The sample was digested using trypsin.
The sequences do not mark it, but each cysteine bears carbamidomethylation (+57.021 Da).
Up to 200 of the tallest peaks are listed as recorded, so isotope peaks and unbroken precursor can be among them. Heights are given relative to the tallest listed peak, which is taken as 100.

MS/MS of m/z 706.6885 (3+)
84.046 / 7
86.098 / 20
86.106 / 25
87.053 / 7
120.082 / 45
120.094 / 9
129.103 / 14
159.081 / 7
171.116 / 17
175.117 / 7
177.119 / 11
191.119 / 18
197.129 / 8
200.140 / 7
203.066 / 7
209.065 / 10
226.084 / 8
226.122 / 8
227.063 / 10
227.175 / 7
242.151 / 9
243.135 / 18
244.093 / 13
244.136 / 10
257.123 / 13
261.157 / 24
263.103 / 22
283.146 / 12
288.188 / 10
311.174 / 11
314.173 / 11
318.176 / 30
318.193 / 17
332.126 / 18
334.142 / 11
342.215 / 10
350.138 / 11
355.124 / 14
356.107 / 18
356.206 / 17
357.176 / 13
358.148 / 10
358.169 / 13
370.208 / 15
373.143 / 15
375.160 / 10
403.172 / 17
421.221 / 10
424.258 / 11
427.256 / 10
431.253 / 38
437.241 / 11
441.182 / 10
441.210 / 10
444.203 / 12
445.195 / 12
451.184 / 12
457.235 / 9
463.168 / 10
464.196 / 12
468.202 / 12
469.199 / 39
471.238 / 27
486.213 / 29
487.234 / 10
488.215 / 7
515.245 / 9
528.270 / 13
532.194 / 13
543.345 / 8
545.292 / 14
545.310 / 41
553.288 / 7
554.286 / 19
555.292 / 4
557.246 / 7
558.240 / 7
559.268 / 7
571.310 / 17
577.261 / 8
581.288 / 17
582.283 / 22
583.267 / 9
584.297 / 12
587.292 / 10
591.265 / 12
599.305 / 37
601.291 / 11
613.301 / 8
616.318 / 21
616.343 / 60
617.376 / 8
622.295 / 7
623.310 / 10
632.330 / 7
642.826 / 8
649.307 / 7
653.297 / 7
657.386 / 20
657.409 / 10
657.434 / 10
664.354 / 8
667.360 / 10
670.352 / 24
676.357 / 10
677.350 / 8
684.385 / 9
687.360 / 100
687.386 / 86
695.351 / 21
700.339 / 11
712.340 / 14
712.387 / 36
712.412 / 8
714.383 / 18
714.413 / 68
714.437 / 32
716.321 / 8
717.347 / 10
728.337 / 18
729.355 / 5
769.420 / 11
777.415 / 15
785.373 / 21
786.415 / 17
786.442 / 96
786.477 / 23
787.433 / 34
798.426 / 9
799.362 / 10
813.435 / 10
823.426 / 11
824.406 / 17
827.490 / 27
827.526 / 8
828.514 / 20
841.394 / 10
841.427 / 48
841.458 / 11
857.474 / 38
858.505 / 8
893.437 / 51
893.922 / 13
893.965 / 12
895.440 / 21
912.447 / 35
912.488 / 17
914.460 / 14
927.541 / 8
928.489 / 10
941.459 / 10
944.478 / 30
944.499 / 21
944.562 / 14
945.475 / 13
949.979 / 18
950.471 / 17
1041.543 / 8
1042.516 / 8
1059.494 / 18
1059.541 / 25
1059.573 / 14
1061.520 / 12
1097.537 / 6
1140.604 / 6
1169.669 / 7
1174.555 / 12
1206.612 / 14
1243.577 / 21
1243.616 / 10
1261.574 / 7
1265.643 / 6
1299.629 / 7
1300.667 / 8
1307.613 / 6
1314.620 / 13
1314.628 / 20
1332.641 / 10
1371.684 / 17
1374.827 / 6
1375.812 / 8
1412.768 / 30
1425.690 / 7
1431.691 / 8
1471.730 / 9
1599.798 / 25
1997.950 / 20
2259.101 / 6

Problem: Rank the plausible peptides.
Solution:
#1 QDELLLEAFN[+0.9840]SAVAANIGNK 0.99

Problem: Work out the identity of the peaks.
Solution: y8 (786.442), y7 (687.386), y6 (616.343), b7 (841.427), imm F (120.082), y5 (545.310), b4-NH3 (469.199), y9 (857.474), y4 (431.253), b5 (599.305), b6 (712.387), y3 (318.176), b4 (486.213), b9 (1059.541), y7-NH3 (670.352), y2 (261.157), b5-NH3 (582.283), int FN[+0.9840] (263.103), b11-H2O (1243.577), y10 (944.499), b6-NH3 (695.351), b8-NH3 (895.440), imm L/I (86.098), int EL (243.135), b3-NH3 (356.107), a5 (571.310), b5-H2O (581.288), b7-NH3 (824.406), int AANI (370.208), y1-H2O (129.103), y12 (1206.612), b3-H2O (355.124), int AAN (257.123), b12-H2O (1314.620), y5-NH3 (528.270), b2 (244.093), b4-H2O (468.202), b10 (1174.555), b7-H2O (823.426), int LEA (314.173), int AFN[+0.9840] (334.142), y8-NH3 (769.420), b12 (1332.641), int LLEA (427.256), b2-NH3 (227.063), a7 (813.435), int AVA (242.151), b9-NH3 (1042.516), b13 (1431.691), b2-H2O (226.084), b9-H2O (1041.543), int N[+0.9840]S (203.066), b11 (1261.574), int LL (227.175)

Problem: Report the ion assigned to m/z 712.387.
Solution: What appears at m/z 712.387 is b6, namely the first 6 residues (QDELLL), charge 1+.

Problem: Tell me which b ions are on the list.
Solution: b2, b4, b5, b6, b7, b9, b10, b11, b12 and b13.